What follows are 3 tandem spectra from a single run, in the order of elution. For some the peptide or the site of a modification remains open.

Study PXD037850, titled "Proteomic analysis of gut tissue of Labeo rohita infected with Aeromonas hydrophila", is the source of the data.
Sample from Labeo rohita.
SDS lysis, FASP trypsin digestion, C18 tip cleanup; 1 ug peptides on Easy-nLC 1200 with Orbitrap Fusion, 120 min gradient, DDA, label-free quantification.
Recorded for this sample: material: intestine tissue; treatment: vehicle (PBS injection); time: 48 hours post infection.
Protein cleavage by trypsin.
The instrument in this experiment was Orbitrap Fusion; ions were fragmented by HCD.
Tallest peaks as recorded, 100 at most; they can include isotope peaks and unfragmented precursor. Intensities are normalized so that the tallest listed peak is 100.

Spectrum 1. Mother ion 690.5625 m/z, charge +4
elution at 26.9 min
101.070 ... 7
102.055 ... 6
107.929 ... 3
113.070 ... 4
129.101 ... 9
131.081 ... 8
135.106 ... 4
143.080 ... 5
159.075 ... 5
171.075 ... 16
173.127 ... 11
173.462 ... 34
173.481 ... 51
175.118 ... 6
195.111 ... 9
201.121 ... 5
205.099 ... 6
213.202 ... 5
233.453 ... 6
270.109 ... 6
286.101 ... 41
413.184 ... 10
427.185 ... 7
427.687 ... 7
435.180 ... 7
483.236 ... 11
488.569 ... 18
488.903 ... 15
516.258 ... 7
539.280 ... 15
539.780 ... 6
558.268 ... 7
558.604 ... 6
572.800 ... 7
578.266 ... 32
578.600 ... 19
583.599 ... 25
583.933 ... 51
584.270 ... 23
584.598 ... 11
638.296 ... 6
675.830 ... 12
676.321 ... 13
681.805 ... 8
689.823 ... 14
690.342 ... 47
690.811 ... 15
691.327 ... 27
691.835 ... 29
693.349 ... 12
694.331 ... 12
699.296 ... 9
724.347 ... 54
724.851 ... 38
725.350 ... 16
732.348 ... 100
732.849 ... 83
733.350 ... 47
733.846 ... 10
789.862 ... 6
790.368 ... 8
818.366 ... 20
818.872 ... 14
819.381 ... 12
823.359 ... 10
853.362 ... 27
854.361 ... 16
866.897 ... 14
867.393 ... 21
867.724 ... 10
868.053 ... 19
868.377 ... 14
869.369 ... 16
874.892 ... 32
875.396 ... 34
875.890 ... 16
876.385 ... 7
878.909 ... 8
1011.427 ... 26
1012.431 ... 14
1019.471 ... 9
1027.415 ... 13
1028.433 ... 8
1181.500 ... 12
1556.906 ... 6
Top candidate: GTPGPKGDDGEP[Oxidation]GDP[Oxidation]GTDNNRP[Oxidation]GPPGPR (very weak, 15%); else GTP[Oxidation]GPKGDDGEPGDP[Oxidation]GTDNNRP[Oxidation]GPPGPR (very weak, 10%); else GTPGPKGDDGEP[Oxidation]GDP[Oxidation]GTDNNRPGPP[Oxidation]GPR (very weak, 5%); else anything else (moderate, 70%)
The fragments leave the site open.
Fragment annotation (best match): 175.118 -> y(1), 693.349 -> y(7), 539.280 -> y(10)^2, 675.830 -> y(13)^2, 732.348 -> y(14)^2, 488.569 -> y(14)^3, 789.862 -> y(15)^2, 818.366 -> y(16)^2, 874.892 -> y(17)^2, 583.599 -> y(17)^3, 159.075 -> b(2), 413.184 -> b(9)^2, 1011.427 -> b(11), 1181.500 -> b(13), 131.081 -> a(2), 286.101 -> int P[Oxidation]GD, 102.055 -> immonium E, 488.903 -> y(14)^3 M+1, 539.780 -> y(10)^2 M+1, 583.933 -> y(17)^3 M+1, 584.270 -> y(17)^3 M+2, 732.849 -> y(14)^2 M+1, 733.350 -> y(14)^2 M+2, 733.846 -> y(14)^2 M+3, 790.368 -> y(15)^2 M+1, 818.872 -> y(16)^2 M+1, 875.396 -> y(17)^2 M+1, 875.890 -> y(17)^2 M+2, 876.385 -> y(17)^2 M+3, 1012.431 -> b(11) M+1

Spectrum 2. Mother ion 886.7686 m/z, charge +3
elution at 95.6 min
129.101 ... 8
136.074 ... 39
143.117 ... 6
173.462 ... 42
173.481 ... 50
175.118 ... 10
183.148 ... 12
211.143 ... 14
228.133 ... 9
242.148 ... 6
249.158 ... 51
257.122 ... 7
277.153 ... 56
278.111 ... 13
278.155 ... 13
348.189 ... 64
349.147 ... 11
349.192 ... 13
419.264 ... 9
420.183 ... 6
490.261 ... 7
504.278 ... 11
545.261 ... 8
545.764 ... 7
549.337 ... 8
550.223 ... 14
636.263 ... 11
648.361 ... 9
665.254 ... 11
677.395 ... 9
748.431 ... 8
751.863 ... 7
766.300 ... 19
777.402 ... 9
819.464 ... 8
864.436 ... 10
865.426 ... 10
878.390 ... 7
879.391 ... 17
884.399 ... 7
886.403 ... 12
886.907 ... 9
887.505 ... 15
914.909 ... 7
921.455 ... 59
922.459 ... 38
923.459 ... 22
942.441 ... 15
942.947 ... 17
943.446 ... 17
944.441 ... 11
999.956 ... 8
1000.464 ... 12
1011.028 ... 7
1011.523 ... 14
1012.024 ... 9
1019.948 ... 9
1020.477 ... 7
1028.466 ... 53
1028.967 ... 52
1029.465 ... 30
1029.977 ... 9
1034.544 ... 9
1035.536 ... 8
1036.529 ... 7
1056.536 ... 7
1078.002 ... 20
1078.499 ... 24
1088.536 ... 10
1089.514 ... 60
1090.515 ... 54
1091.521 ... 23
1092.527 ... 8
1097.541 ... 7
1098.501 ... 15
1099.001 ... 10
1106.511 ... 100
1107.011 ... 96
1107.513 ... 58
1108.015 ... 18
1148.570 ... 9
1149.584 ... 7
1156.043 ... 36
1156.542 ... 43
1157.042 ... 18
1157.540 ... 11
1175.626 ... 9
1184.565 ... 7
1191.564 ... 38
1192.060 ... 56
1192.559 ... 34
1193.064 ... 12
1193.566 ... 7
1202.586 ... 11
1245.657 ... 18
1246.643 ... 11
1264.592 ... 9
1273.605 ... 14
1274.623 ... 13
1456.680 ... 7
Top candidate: IYAVGVGDIEDELNNLGSETTTVAR with a sodium ion in place of a proton (+21.982 Da) (unlocalised) (strong, 90%)
Fragment annotation: 175.118 -> y(1), 648.361 -> y(6), 777.402 -> y(7), 864.436 -> y(8), 921.455 -> y(9), 1034.544 -> y(10), 1148.570 -> y(11), 942.441 -> y(17)^2, 999.956 -> y(18)^2, 1028.466 -> y(19)^2, 1078.002 -> y(20)^2, 1106.511 -> y(21)^2, 1156.043 -> y(22)^2, 1191.564 -> y(23)^2, 277.153 -> b(2), 348.189 -> b(3), 504.278 -> b(5), 1019.948 -> y(19)-NH3^2, 1264.592 -> y(24)-NH3^2, 249.158 -> a(2), 228.133 -> int LN, 136.074 -> immonium Y, 278.155 -> b(2) M+1, 349.192 -> b(3) M+1, 922.459 -> y(9) M+1, 923.459 -> y(9) M+2, 942.947 -> y(17)^2 M+1, 943.446 -> y(17)^2 M+2, 1000.464 -> y(18)^2 M+1, 1028.967 -> y(19)^2 M+1, 1029.465 -> y(19)^2 M+2, 1078.499 -> y(20)^2 M+1, 1107.011 -> y(21)^2 M+1, 1107.513 -> y(21)^2 M+2, 1108.015 -> y(21)^2 M+3, 1156.542 -> y(22)^2 M+1, 1157.042 -> y(22)^2 M+2, 1157.540 -> y(22)^2 M+3, 1192.060 -> y(23)^2 M+1, 1192.559 -> y(23)^2 M+2, 1193.064 -> y(23)^2 M+3

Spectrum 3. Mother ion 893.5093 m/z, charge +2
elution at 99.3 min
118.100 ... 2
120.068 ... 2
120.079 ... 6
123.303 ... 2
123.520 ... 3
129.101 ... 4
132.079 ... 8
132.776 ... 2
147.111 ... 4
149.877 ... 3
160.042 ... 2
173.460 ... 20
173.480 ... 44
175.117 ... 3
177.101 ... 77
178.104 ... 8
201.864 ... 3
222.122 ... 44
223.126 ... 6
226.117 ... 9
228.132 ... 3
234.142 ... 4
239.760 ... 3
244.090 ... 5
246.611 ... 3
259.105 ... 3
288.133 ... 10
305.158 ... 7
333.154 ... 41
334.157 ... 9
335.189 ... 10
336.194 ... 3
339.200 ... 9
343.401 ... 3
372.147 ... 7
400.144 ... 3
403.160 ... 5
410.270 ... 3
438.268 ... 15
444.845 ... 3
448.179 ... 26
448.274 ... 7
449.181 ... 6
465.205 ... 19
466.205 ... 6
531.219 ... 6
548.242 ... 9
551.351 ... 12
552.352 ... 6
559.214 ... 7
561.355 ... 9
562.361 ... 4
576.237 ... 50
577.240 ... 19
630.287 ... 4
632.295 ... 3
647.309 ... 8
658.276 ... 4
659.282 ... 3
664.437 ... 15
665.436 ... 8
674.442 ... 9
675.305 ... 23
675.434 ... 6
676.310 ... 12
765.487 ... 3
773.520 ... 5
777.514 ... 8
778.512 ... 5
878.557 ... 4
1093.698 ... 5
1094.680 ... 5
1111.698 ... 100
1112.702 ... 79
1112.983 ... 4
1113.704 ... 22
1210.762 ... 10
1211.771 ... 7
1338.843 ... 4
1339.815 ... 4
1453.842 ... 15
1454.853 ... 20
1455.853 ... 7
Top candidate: [Carbamidomethyl]-FQDQVPQLVLLLTSK (moderate, 75%); else anything else (very weak, 25%)
Fragment annotation: 147.111 -> y(1), 234.142 -> y(2), 335.189 -> y(3), 448.274 -> y(4), 561.355 -> y(5), 674.442 -> y(6), 773.520 -> y(7), 1111.698 -> y(10), 1210.762 -> y(11), 1338.843 -> y(12), 1453.842 -> y(13), 333.154 -> b(2), 448.179 -> b(3), 576.237 -> b(4), 675.305 -> b(5), 129.101 -> y(1)-H2O, 1093.698 -> y(10)-H2O, 1094.680 -> y(10)-NH3, 559.214 -> b(4)-NH3, 658.276 -> b(5)-NH3, 177.101 -> a(1), 305.158 -> a(2), 548.242 -> a(4), 647.309 -> a(5), 226.117 -> int PQ, 228.132 -> int QV, 244.090 -> int QD, 339.200 -> int PQL, 372.147 -> int QDQ, 438.268 -> int VPQL, 551.351 -> int PQLVL, 664.437 -> int PQLVLL, 120.079 -> immonium F, 178.104 -> a(1) M+1, 334.157 -> b(2) M+1, 336.194 -> y(3) M+1, 449.181 -> b(3) M+1, 552.352 -> int PQLVL M+1, 562.361 -> y(5) M+1, 577.240 -> b(4) M+1, 659.282 -> b(5)-NH3 M+1, 665.436 -> int PQLVLL M+1, 676.310 -> b(5) M+1, 1112.702 -> y(10) M+1, 1113.704 -> y(10) M+2, 1211.771 -> y(11) M+1, 1454.853 -> y(13) M+1, 1455.853 -> y(13) M+2